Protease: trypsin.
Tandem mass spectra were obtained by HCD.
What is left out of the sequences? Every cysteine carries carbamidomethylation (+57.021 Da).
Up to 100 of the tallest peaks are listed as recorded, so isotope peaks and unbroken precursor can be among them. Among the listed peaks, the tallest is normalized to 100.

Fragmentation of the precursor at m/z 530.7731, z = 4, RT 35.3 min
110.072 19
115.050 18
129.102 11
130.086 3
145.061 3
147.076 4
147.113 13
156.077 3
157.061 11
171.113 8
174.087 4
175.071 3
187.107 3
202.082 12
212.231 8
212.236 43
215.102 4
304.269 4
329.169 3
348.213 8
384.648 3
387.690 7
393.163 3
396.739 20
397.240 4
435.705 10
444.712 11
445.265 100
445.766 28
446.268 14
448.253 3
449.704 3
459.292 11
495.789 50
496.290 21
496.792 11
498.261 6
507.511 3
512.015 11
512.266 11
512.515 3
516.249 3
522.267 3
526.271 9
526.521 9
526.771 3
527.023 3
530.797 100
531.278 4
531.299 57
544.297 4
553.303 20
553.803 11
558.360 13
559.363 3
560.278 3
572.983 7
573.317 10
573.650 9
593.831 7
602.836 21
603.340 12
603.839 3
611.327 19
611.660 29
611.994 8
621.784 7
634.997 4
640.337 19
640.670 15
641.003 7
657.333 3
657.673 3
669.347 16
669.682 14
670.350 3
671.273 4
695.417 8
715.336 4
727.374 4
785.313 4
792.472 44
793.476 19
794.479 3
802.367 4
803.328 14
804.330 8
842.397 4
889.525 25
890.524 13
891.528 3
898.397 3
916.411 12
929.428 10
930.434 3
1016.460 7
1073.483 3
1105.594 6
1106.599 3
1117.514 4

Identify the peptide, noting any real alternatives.
1) GGSSDDRQIVDTPPHVAAGLK | very strong, 99%

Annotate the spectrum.
mz,ion
110.072,imm(H)
115.050,b2
129.102,y1-H2O
130.086,y1-NH3
145.061,internal GS
147.076,internal SS-CO
147.113,y1
157.061,internal SS-H2O
171.113,internal VA
174.087,a3
175.071,internal SS
187.107,internal VD-CO
202.082,b3
215.102,internal VD
348.213,y7++
393.163,b8-H2O++
396.739,y8++
397.240,y8++ 13C
445.265,y9++
445.766,y9++ 13C
446.268,y9++ 13C2
449.704,b9-H2O++
459.292,y5
495.789,y10++
496.290,y10++ 13C
496.792,y10++ 13C2
526.271,parent-H2O++++
526.521,parent-NH3++++
526.771,parent-NH3++++ 13C
527.023,parent-NH3++++ 13C2
544.297,y11-H2O++
553.303,y11++
553.803,y11++ 13C
558.360,y6
559.363,y6 13C
572.983,y16+++
573.317,internal PPHVAA
593.831,y12-H2O++
602.836,y12++
603.340,y12++ 13C
603.839,y12++ 13C2
611.327,y17+++
611.660,y17+++ 13C
611.994,y17+++ 13C2
640.337,y18+++
640.670,y18+++ 13C
641.003,y18+++ 13C2
669.347,y19+++
669.682,y19+++ 13C
695.417,y7
785.313,b8-H2O
792.472,y8
793.476,y8 13C
794.479,y8 13C2
803.328,b8
804.330,b8 13C
889.525,y9
890.524,y9 13C
891.528,y9 13C2
898.397,b9-H2O
916.411,b9
1105.594,y11
1106.599,y11 13C

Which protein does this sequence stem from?
Splicing factor 45 (RBM17, Q96I25), residues 60 to 80.